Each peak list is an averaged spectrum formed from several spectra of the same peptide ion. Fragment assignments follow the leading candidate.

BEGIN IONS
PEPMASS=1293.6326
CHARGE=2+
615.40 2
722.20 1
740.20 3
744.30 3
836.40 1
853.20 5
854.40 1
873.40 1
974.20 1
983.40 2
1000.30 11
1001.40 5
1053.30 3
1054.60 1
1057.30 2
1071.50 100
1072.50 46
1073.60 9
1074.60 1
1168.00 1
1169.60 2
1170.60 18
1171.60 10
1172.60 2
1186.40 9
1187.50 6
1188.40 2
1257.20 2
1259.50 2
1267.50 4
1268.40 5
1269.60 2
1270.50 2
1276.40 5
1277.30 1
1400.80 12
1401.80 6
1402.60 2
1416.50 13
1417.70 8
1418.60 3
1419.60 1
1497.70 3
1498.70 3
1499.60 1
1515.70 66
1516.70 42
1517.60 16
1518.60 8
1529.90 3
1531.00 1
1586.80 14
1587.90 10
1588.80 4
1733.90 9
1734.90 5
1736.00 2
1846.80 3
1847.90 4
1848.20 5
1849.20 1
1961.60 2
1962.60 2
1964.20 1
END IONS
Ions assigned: 744.30 y6 | 873.40 y7 +E | 1071.50 y9 +PT | 1170.60 y10 +V | 1400.80 y12 +VM | 1529.90 y13 +E | 1586.80 y14 +G | 1733.90 y15 +F | 1846.80 y16 +L | 740.20 b6 | 853.20 b7 +L | 1000.30 b8 +F | 1057.30 b9 +G | 1186.40 b10 +E | 1416.50 b12 +VM | 1515.70 b13 +V | 983.40 b8-NH3 | 1267.50 b11-H2O | 1268.40 b11-NH3 | 1497.70 b13-H2O | 1498.70 b13-NH3 | 1001.40 b8 isotope | 1072.50 y9 isotope | 1171.60 y10 isotope | 1187.50 b10 isotope | 1269.60 b11-NH3 isotope | 1401.80 y12 isotope | 1417.70 b12 isotope | 1499.60 b13-NH3 isotope | 1516.70 b13 isotope | 1531.00 y13 isotope | 1587.90 y14 isotope | 1734.90 y15 isotope | 1847.90 y16 isotope
Sequences that fit:
1) LHNMEDLFGEVMVPTEEVVEIR	99%
Molecular formula: C113H180N28O37S2
Theoretical neutral mass: 2585.2506 Da
Share of listed intensity explained: 83%
Backbone bonds with an ion: 9 of 21
Source protein: Transcription termination/antitermination protein NusG (nusG, P0AFG0)
Residues: 32-53
Species: Escherichia coli
Order not fixed by the main ion series: L1-D6, V11-M12, P14-T15, E17-R22

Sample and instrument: Derived from Escherichia coli. Fragmentation = CID. Fragment tolerance: 0.5 m/z.